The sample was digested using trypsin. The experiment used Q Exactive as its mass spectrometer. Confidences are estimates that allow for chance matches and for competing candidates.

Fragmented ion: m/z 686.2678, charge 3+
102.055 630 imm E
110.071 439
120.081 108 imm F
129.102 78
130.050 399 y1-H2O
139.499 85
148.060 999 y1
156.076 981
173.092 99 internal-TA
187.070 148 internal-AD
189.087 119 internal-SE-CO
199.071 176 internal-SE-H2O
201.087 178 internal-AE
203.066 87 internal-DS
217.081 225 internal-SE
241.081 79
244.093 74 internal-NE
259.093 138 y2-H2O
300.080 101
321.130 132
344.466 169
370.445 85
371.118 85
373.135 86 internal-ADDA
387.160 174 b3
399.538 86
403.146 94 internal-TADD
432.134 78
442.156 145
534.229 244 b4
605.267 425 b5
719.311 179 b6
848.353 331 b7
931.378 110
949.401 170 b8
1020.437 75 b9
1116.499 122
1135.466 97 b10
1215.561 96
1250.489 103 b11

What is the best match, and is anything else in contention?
{"RDDFANETADDAEAGDSEE": "99%"}